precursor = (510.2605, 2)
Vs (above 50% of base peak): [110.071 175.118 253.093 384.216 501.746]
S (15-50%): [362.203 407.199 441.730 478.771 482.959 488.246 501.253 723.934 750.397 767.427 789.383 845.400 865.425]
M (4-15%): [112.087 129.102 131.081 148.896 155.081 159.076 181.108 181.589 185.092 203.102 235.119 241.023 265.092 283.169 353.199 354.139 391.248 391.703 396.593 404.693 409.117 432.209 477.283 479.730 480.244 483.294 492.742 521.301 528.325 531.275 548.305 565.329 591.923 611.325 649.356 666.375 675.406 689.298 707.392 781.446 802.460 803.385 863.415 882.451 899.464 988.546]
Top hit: HDTTPHRR, probability 0.99
PTMs: none | Molecular formula: C41H66N18O13 | Calculated monoisotopic mass: 1018.5057 Da | Source protein: Large ribosomal subunit protein eL21 (rpl21e, A0A060HKS5) | Peptide ends: one end was not made by the enzyme | Residues the ladder does not order: P5-H6
Ion assignments: 110.071: immonium H; 112.087: immonium R-NH3; 175.118: y1; 185.092: int. TT-H2O; 203.102: int. TT; 235.119: int. PH; 253.093: b2; 283.169: y4(2+); 354.139: b3; 384.216: y6(2+); 441.730: y7(2+); 501.253: precursor-H2O(2+); 501.746: precursor-NH3(2+); 548.305: y4-NH3; 565.329: y4; 649.356: y5-NH3; 666.375: y5; 689.298: b6; 750.397: y6-NH3; 767.427: y6; 845.400: b7; 865.425: y7-NH3; 882.451: y7

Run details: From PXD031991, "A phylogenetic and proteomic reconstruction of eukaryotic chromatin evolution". The protease here was trypsin. Instrument: Orbitrap Fusion Lumos, HCD.